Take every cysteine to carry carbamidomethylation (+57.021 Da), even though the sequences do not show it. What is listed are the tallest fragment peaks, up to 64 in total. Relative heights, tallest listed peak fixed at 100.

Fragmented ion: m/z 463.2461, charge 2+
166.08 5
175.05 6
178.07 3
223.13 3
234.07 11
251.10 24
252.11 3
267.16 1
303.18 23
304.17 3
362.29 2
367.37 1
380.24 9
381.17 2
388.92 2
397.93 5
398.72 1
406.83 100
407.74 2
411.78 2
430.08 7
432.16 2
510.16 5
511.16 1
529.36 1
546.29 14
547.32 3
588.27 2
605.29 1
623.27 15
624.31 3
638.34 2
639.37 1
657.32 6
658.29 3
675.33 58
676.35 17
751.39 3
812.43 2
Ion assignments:
m/z 175.05: y1
m/z 223.13: a2
m/z 234.07: b2-NH3
m/z 251.10: b2
m/z 303.18: y2
m/z 380.24: b3
m/z 381.17: b3+i
m/z 406.83: y6^2
m/z 432.16: y3
m/z 546.29: y4
m/z 547.32: y4+i
m/z 605.29: b5-H2O
m/z 623.27: b5
m/z 624.31: b5+i
m/z 657.32: y5-H2O
m/z 675.33: y5
m/z 676.35: y5+i
m/z 751.39: b6
Peptide: IHENEKR [very high]
Precursor error: -0.1 ppm
Matched intensity: 85%
Backbone bonds with an ion: 6 of 6
Protein: SPARC (SPARC, P09486)
Taxon: Homo sapiens
Neutral mass: 924.478 Da

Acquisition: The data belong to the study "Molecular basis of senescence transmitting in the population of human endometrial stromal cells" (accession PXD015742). The sample comes from Homo sapiens. Experimental condition: strain: endometrial stromal cells from menstrual blood; material: conditioned medium (secretome); treatment: untreated (young control); medium: serum-free DMEM/F12, 16 h conditioning. The protein sample was treated with trypsin for digestion. Analysis was carried out on LTQ Orbitrap Velos. Fragment tolerance: 0.5 m/z.